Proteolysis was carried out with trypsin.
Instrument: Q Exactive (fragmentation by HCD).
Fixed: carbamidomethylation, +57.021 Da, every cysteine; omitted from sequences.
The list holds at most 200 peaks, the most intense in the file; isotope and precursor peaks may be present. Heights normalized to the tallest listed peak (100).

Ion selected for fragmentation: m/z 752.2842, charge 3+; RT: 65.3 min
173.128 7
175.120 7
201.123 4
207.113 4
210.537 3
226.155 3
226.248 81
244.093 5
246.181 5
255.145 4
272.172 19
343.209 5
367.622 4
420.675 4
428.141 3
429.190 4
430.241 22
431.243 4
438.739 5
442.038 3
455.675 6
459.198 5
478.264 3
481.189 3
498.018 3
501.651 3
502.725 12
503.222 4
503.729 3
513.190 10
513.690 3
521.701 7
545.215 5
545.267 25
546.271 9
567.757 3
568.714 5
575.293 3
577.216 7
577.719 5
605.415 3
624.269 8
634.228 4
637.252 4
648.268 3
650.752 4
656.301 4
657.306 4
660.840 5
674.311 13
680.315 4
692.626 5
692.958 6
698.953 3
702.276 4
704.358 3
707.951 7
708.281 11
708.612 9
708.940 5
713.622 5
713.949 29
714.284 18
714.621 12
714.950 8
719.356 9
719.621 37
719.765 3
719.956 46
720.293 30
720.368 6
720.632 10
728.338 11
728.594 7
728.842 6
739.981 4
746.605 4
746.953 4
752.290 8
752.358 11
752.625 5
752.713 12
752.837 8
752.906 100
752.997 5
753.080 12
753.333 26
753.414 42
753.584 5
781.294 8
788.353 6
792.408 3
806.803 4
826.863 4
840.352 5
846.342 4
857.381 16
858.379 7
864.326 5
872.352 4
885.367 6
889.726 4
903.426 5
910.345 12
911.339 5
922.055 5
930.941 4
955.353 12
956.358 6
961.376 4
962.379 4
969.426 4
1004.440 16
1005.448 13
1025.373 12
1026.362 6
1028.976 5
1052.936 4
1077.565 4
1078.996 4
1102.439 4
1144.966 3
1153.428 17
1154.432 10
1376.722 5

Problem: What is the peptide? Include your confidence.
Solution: FSDHM(ox)FEDQFS(ph)NEDSAPR
Conf.: confident
Alternative assignments: none in contention

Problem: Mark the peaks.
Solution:
175.120  y1
272.172  y2
343.209  y3
430.241  y4
545.267  y5
674.311  y6
788.353  y7
955.353  y8
634.228  b5
781.294  b6
910.345  b7
455.675  b7^2+
1025.373  b8
513.190  b8^2+
1153.428  b9
577.216  b9^2+
650.752  b10^2+
255.145  y2-17
656.301  y6-18
857.381  y8-98
429.190  y8-98^2+
1004.440  y9-98
502.725  y9-98^2+
624.269  y11-98^2+
846.342  b7-64
961.376  b8-64
806.803  b13-98^2+
864.326  b14-98^2+
207.113  a2
719.621  prec-98^3+
746.605  prec-17^3+
752.290  prec^3+
244.093  int(DQ)
431.243  y4 isotope
503.222  y9-98^2+ isotope
513.690  b8^2+ isotope
546.271  y5 isotope
577.719  b9^2+ isotope
719.956  prec-98^3+ isotope
720.293  prec-98^3+ 2nd isotope
720.632  prec-98^3+ 3rd isotope
752.625  prec^3+ isotope
858.379  y8-98 isotope
956.358  y8 isotope
962.379  b8-64 isotope
1005.448  y9-98 isotope
1154.432  b9 isotope

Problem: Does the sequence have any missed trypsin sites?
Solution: None present.